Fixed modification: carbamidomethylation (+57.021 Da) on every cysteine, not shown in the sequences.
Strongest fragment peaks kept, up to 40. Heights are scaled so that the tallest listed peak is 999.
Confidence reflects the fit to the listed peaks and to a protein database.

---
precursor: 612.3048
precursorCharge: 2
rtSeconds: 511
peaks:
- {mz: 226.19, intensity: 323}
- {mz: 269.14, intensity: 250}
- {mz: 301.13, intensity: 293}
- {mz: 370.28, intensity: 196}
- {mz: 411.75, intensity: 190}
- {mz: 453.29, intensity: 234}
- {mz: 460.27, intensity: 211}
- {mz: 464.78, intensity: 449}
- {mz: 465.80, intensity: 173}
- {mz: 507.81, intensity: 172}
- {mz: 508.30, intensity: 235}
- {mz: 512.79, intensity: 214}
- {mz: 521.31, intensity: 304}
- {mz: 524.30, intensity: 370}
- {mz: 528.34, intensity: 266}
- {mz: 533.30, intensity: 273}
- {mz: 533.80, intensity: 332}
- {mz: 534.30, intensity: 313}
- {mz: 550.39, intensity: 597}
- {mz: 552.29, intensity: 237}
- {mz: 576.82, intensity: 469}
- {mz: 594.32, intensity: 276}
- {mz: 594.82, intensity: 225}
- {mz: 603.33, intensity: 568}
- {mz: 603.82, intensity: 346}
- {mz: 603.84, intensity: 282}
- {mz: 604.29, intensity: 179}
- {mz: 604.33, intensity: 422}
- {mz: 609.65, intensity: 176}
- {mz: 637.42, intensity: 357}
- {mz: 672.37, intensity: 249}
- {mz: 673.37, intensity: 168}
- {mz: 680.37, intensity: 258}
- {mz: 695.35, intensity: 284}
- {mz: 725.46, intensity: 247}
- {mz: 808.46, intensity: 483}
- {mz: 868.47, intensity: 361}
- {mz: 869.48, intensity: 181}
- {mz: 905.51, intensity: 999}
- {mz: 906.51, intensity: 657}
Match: ASCPKKPVSSY
Conf.: 99%
Modified residues: only the fixed ones; Calculated mass: 1222.6016 Da; Share of listed intensity explained: 43%; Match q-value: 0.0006; Protein's organism: Homo sapiens
Fragment matches: {"905.51": "y8", "906.51": "y8 isotope", "603.33": "parent-H2O(2+)", "808.46": "y7", "576.82": "y10(2+)", "868.47": "b8", "301.13": "b3-H2O", "533.30": "y9(2+)", "680.37": "y6", "269.14": "y2", "672.37": "b6", "552.29": "y5", "453.29": "y8(2+)", "869.48": "b8 isotope"}

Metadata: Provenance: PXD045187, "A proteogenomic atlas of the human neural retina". Sample species: Homo sapiens. Experimental condition: material: neural retina; clinical group: healthy (no visual impairment). The peptides result from digestion with chymotrypsin. What were the spectra measured on? timsTOF Pro 2. Fragment m/z values are accurate only to about 0.5.